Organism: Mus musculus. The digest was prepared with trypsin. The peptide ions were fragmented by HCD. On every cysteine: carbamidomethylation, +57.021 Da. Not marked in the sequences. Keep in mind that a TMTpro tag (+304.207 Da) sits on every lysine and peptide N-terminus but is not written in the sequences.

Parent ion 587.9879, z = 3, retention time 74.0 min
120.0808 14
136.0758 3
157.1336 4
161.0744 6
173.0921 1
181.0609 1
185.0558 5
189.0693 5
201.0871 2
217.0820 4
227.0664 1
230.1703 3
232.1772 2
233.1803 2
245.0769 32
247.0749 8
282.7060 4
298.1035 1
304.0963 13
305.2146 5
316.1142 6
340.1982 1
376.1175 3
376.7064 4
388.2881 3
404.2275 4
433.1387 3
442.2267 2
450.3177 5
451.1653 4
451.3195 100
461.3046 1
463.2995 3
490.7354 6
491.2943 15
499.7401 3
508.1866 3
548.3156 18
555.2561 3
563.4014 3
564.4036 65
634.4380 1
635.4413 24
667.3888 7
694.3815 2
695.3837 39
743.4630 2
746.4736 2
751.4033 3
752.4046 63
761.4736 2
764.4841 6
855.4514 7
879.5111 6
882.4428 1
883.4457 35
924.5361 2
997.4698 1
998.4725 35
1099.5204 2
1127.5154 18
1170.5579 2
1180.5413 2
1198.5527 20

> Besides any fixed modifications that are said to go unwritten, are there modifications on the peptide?
No, there is none to report.

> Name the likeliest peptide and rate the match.
WGFGMDEALK
Chance of being right: 0.99

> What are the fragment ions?
y1 at 451.3195; y2 at 564.4036; y2 2+ at 282.7060; y3 at 635.4413; y4 at 764.4841; y5 at 879.5111; b1 at 491.2943; b2 at 548.3156; b3 at 695.3837; b4 at 752.4046; b5 at 883.4457; b6 at 998.4725; b7 at 1127.5154; b8 at 1198.5527; y4-H2O at 746.4736; b8-H2O at 1180.5413; a1 at 463.2995; a3 at 667.3888; a5 at 855.4514; a7 at 1099.5204; a8 at 1170.5579; internal-GM-CO at 161.0744; internal-EA-CO at 173.0921; internal-GM at 189.0693; internal-EA at 201.0871; internal-DE-CO at 217.0820; internal-DE-H2O at 227.0664; internal-DE at 245.0769; internal-MD at 247.0749; internal-DEA-H2O at 298.1035; internal-GMD at 304.0963; internal-DEA at 316.1142; internal-MDE at 376.1175; internal-GMDE at 433.1387; internal-FGMD at 451.1653; imm. F at 120.0808; intact tag at 305.2146

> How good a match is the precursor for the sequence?
The mass error is +0.1 ppm, as the calculated m/z is 587.9878.

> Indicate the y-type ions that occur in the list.
y1, y2, y3, y4 and y5.

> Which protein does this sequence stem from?
Regulator of G-protein signaling 7 (Rgs7, O54829), residues 330 to 339.